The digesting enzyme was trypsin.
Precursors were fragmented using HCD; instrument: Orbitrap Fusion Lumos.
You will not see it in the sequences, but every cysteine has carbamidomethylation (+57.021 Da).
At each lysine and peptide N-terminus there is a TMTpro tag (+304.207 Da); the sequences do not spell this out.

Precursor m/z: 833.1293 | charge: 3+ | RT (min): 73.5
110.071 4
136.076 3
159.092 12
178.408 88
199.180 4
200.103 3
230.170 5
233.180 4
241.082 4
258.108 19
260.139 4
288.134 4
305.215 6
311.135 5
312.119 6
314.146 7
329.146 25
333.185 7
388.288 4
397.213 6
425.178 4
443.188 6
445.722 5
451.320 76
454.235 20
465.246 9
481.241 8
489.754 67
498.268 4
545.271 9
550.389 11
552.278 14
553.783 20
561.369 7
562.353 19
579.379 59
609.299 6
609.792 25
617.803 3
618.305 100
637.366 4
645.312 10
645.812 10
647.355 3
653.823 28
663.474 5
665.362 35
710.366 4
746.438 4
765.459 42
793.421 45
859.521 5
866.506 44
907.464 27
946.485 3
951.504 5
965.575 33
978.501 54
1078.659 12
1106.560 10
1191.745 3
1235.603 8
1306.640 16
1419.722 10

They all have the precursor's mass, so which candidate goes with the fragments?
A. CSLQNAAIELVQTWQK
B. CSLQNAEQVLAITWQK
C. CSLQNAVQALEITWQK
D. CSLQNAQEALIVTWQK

D, namely CSLQNAQEALIVTWQK.

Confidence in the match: confident, 99%
Peak identities: 159.09 [imm. W], 200.10 [int AQ], 258.11 [int QE], 260.14 [int TW-CO], 288.13 [int TW], 305.22 [cleaved tag], 311.14 [int AQE-H2O], 314.15 [int QNA], 329.15 [int AQE], 443.19 [int NAQE], 451.32 [y1], 465.25 [b1], 552.28 [b2], 561.37 [y2-H2O], 562.35 [y2-NH3], 579.38 [y2], 637.37 [a3], 647.36 [b3-H2O], 665.36 [b3], 765.46 [y3], 793.42 [b4], 866.51 [y4], 907.46 [b5], 965.58 [y5], 978.50 [b6], 1078.66 [y6], 1106.56 [b7], 1191.75 [y7], 1235.60 [b8], 1306.64 [b9], 1419.72 [b10]